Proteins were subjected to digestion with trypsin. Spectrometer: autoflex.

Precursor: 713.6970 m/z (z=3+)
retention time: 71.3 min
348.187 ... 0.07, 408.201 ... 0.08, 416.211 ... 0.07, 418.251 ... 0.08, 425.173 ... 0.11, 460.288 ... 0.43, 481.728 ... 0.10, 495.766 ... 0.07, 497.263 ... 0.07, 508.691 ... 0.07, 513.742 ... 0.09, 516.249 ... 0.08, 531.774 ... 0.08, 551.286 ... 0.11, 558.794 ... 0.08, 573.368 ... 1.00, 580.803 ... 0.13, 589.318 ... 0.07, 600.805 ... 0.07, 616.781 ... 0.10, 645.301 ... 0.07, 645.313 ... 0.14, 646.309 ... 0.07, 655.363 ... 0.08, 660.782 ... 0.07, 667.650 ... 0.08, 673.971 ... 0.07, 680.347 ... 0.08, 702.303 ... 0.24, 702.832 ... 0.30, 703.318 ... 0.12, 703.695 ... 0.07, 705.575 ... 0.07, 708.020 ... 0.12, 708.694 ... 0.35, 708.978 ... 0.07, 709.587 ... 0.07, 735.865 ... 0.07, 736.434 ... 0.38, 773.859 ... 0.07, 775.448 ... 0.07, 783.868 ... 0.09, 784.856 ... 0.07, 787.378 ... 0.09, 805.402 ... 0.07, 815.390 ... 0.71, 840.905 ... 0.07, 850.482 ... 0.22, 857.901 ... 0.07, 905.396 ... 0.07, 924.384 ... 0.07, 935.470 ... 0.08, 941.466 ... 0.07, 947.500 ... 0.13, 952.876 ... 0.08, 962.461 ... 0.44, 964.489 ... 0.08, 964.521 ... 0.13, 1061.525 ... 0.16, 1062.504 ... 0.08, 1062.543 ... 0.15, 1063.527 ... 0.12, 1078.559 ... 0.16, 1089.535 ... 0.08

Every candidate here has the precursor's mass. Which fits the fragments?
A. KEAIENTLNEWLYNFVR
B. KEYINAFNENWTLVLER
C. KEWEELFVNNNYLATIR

Answer: C

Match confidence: 0.99
Fragment annotation: 460.288: y4, 573.368: y5, 736.434: y6, 850.482: y7, 964.521: y8, 1078.559: y9, 589.318: y10++, 941.466: y15++, 702.303: b5, 815.390: b6, 408.201: b6++, 962.461: b7, 481.728: b7++, 1061.525: b8, 645.313: b10++, 783.868: b12++, 947.500: y8-NH3, 580.803: y10-NH3++, 708.020: p-NH3+++